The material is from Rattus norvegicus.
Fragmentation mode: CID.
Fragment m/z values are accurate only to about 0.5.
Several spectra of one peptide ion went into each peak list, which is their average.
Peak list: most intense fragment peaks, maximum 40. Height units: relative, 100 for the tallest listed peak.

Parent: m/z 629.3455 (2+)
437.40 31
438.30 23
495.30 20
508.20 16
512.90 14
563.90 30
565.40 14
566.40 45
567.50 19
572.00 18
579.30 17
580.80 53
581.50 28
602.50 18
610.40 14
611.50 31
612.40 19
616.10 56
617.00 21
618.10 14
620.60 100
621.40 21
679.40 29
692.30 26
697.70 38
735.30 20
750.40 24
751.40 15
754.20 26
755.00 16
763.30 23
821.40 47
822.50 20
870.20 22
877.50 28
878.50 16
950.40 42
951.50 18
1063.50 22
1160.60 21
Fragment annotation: 495.30 -> y4, 566.40 -> y5 +A, 679.40 -> y6 +L, 750.40 -> y7 +A, 821.40 -> y8 +A, 950.40 -> y9 +E, 1063.50 -> y10 +L, 1160.60 -> y11 +P, 580.80 -> y11++, 437.40 -> b4, 508.20 -> b5 +A, 579.30 -> b6 +A, 692.30 -> b7 +L, 763.30 -> b8 +A, 877.50 -> b9 +N, 620.60 -> prec-H2O++, 567.50 -> y5 13C, 751.40 -> y7 13C, 822.50 -> y8 13C, 878.50 -> b9 13C, 951.50 -> y9 13C
Call: PPLEAALANFSK
Assignment confidence: 99%
Chemical formula: C58H92N14O17; Intensity explained: 59%; Bond coverage: 9 of 11; Source protein: Ketimine reductase mu-crystallin (Crym, Q9QYU4); Position in protein: 25-36; Species: Rattus norvegicus; Stretches of unproven order: F10-K12